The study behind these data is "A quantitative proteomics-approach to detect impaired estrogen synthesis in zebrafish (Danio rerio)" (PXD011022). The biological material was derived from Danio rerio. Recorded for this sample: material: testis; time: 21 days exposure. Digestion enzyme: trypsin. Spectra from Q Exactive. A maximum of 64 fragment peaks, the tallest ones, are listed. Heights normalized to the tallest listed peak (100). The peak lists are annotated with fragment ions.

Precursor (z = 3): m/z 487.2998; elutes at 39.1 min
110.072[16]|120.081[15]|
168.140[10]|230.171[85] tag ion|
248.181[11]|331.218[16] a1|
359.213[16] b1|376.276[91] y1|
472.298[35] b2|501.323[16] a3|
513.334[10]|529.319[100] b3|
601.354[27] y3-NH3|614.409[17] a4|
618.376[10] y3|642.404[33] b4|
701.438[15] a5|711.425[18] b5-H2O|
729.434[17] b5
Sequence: (tmt)-ELGLSLNQK(tmt) (confident, 99%)
Modifications: a TMT 6/10/11-plex tag on the N-terminus and a TMT 6/10/11-plex tag on K9; Chemical formula: C59[13C]8H116N14[15N]2O19; Calculated monoisotopic mass: 1458.8812 Da; Share of listed intensity explained: 89%; Cleavages seen: 7 of 8; Neutral mass: 1458.878 Da; Order taken from the database: N7-Q8